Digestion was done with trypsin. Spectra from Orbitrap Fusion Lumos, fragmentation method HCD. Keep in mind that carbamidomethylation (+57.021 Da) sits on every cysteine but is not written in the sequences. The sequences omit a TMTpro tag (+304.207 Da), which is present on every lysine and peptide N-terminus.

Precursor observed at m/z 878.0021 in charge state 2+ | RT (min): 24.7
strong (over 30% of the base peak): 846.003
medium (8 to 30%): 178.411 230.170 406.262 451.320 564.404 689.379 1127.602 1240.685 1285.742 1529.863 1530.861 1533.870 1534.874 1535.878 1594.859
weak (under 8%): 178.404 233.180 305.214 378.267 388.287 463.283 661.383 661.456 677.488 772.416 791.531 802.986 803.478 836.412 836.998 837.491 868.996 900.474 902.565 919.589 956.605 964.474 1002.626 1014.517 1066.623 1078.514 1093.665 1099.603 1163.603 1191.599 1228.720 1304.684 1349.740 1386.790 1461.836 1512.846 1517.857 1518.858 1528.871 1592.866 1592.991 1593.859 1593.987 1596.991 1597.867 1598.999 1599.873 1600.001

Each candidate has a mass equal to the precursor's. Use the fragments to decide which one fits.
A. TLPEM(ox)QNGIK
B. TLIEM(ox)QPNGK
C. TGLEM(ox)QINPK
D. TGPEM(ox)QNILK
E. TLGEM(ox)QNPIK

The answer is D, TGPEM(ox)QNILK.

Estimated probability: 99%
Annotation:
cleaved tag: 305.214
a1: 378.267
b1: 406.262
y1: 451.320
b2: 463.283
y2: 564.404
a4: 661.383
y3: 677.488
b4: 689.379
b5-CH4SO: 772.416
y4: 791.531
b5: 836.412
parent-CH4SO++: 846.003
parent-H2O++: 868.996
b6-CH4SO: 900.474
y5-NH3: 902.565
y5: 919.589
b6: 964.474
y6-CH4SO: 1002.626
b7-CH4SO: 1014.517
y6: 1066.623
b7: 1078.514
b8-CH4SO: 1127.602
a8: 1163.603
b8: 1191.599
y8-CH4SO: 1228.720
b9-CH4SO: 1240.685
y9-CH4SO: 1285.742
b9: 1304.684
y9: 1349.740